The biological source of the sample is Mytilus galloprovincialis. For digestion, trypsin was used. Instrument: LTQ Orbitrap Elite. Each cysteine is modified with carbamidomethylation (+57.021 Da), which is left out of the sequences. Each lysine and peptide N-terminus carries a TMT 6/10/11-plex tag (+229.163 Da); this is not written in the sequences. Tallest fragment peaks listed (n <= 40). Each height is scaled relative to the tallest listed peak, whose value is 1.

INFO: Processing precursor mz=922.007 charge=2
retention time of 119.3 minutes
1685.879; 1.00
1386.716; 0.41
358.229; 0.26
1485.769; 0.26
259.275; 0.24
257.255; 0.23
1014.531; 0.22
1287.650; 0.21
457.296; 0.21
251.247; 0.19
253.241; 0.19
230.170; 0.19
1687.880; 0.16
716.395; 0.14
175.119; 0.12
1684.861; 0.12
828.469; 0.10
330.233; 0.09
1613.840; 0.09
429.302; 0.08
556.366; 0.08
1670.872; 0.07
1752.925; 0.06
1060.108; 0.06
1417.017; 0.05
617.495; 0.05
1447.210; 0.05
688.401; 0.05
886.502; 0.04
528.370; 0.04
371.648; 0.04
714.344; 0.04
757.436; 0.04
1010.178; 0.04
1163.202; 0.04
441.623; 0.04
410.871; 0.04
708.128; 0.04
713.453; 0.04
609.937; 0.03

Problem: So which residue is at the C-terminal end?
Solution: That is arginine (R).

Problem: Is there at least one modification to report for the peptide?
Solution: No, there is none to report.

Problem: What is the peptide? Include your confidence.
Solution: QVVCIGEGAGANIVAR - 99%

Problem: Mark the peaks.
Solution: 175.119 y(1), 230.170 whole tag, 330.233 a(1), 358.229 b(1), 429.302 a(2), 457.296 b(2), 528.370 a(3), 556.366 b(3), 688.401 a(4), 716.395 b(4), 828.469 y(9), 886.502 b(6), 1014.531 y(11), 1287.650 y(13), 1386.716 y(14)

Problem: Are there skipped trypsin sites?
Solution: None present.